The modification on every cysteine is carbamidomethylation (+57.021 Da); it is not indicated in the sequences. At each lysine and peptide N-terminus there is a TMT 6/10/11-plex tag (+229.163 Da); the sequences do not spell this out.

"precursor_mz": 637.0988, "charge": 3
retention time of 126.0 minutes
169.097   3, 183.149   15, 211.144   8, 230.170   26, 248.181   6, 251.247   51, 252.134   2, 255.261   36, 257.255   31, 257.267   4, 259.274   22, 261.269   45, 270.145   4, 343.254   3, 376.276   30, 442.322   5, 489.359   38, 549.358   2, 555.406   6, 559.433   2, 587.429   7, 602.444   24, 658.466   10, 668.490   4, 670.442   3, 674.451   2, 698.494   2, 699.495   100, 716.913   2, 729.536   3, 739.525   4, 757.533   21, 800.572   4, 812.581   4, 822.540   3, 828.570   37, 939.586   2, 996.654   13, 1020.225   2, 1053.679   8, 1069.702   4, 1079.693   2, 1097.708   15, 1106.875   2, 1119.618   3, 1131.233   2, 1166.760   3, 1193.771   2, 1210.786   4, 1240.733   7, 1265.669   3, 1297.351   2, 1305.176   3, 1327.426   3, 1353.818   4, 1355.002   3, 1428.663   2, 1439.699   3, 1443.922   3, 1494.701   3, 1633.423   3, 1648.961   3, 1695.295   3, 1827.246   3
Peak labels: 376.276 (y_1+ +K), 489.359 (y_2+ +L), 602.444 (y_3+ +I), 699.495 (y_4+ +P), 812.581 (y_5+ +I), 587.429 (b_1+ +K), 658.466 (b_2+ +A), 757.533 (b_3+ +V), 828.570 (b_4+ +A), 996.654 (b_6+ +PA), 1097.708 (b_7+ +T), 549.358 (b_7++), 1210.786 (b_8+ +I), 739.525 (b_3-H2O+), 1079.693 (b_7-H2O+), 1193.771 (b_8-NH3+), 559.433 (a_1+), 729.536 (a_3+), 800.572 (a_4+), 169.097 (internal AP), 183.149 (internal IP-CO), 211.144 (internal IP), 252.134 (internal PAT-H2O), 270.145 (internal PAT), 230.170 (whole tag)
What it could be:
  KAVAPATIPILK, 99%
Modifications: only the fixed ones
Error: +0.1 ppm
Cleavages seen: 10 of 11
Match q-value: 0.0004
From protein: Mitochondria-eating protein C-terminal domain-containing protein (MGAL_10B048980, A0A8B6BW48)
Protein's organism: Mytilus galloprovincialis
Measured neutral mass: 1908.275 Da
Order not fixed by the main ion series: P5-A6

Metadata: Species of origin: Mytilus galloprovincialis. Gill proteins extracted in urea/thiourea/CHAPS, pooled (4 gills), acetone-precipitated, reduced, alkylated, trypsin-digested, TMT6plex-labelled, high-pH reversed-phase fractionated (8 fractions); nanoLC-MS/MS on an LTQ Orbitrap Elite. For digestion, trypsin was used. The instrument was LTQ Orbitrap Elite.